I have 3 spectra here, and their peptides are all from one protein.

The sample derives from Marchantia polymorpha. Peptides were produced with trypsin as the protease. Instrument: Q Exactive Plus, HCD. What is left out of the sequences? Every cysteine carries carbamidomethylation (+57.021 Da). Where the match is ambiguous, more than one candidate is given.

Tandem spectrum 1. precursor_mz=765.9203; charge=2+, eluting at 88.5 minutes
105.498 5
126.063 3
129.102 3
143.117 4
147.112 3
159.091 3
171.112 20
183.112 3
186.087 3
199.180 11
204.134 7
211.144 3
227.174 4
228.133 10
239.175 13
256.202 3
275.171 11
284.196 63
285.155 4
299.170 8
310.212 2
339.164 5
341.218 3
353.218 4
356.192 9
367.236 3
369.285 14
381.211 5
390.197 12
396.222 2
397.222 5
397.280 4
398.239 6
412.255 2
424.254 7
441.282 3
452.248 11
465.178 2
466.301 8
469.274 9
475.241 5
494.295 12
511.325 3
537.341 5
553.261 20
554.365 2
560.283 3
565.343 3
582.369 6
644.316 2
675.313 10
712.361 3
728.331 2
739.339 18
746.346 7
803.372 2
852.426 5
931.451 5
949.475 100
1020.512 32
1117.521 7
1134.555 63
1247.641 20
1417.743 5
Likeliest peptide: IGLINAPLWYDAGK
Estimated confidence: almost certain, 99%
What each peak is:
949.48 → y8
284.20 → b3
1134.56 → y10
1020.51 → y9
171.11 → b2
553.26 → y5
1247.64 → y11
739.34 → y6
369.29 → a4
390.20 → y4
494.30 → b5-NH3
275.17 → y3
199.18 → internal LI-CO
675.31 → internal PLWYD
228.13 → internal IN
299.17 → internal INA
746.35 → internal PLWYDA
204.13 → y2
1117.52 → y10-NH3
398.24 → internal GLIN
1417.74 → y13
475.24 → y8++
397.22 → internal PLW
852.43 → y7
227.17 → internal LI
397.28 → b4
143.12 → a2
129.10 → y1-H2O
159.09 → immonium W
256.20 → a3
147.11 → y1
186.09 → internal NA
560.28 → internal PLWY
511.33 → b5
211.14 → internal PL
341.22 → internal LIN
465.18 → internal WYD
412.26 → internal LINA
396.22 → internal INAP

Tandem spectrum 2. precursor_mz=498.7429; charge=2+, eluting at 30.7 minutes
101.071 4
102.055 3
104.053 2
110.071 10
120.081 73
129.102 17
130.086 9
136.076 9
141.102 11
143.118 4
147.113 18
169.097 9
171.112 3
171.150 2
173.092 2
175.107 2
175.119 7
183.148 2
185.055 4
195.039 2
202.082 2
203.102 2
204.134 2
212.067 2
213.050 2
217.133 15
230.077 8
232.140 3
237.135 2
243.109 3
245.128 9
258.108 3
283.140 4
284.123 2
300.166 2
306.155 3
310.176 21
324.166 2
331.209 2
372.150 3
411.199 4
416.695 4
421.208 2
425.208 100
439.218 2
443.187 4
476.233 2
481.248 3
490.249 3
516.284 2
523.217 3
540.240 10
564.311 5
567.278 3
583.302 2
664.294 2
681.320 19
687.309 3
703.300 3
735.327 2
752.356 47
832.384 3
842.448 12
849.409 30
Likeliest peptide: FPANQEYK
Estimated confidence: almost certain, 99%
What each peak is:
425.21 → y7++
120.08 → immonium F
752.36 → y6
849.41 → y7
310.18 → y2
681.32 → y5
147.11 → y1
129.10 → y1-H2O
217.13 → a2
141.10 → internal PA-CO
540.24 → internal PANQE
245.13 → b2
136.08 → immonium Y
169.10 → internal PA
130.09 → y1-NH3
411.20 → internal PANQ
283.14 → internal PAN
416.70 → y7-NH3++
101.07 → immonium Q
443.19 → internal ANQE
687.31 → b6
102.06 → immonium E
372.15 → internal NQE
703.30 → internal PANQEY
567.28 → y4
243.11 → internal NQ
832.38 → y7-NH3
258.11 → internal QE
439.22 → y3
664.29 → y5-NH3
735.33 → y6-NH3
421.21 → y3-H2O

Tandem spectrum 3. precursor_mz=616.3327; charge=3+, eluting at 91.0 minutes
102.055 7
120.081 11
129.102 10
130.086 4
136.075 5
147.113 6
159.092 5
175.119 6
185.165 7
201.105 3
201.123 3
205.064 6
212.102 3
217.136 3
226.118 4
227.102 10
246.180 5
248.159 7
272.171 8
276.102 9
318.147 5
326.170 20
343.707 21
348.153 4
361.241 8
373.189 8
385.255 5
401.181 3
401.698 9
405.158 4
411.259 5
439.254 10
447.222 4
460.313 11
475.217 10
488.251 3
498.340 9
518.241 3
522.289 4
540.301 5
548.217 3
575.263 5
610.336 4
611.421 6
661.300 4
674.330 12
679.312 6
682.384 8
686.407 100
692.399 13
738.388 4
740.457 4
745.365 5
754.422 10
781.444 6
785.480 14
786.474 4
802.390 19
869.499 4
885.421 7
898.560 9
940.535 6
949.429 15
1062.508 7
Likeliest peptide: WAM[Oxidation]LGVAGM[Oxidation]LVPEVLTK
Estimated confidence: almost certain, 99%
What each peak is:
686.41 → y6
343.71 → y6++
326.17 → internal VPE
802.39 → b8
949.43 → b9
785.48 → y7
674.33 → b6
460.31 → y4
439.25 → internal LVPE
227.10 → internal PE
129.10 → y1-H2O
276.10 → internal AGM[Oxidation]
898.56 → y8
361.24 → y3
248.16 → y2
1062.51 → b10
102.06 → immonium E
885.42 → b9-CH4SO
147.11 → y1
205.06 → internal GM[Oxidation]
159.09 → immonium W
318.15 → internal M[Oxidation]LG
575.26 → b5
745.37 → b7
540.30 → internal PEVLT
405.16 → b3
738.39 → b8-CH4SO
130.09 → y1-NH3
610.34 → b6-CH4SO
518.24 → b4
Probably co-isolated: M[Oxidation]YGPTIPMAEEILIPR, charge 3, m/z 616.32; its peaks: y1 175.12, y2 272.17, y3 385.26, y4 498.34, y5 611.42, b6 679.31

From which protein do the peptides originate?
Chlorophyll a-b binding protein, chloroplastic (AXG93_1440s1100, A0A176W1W6).

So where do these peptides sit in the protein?
WAMLGVAGMLVPEVLTK (99-115), IGLINAPLWYDAGK (116-129), FPANQEYK (192-199).

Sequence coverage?
A total of 39 of 249 residues (16%).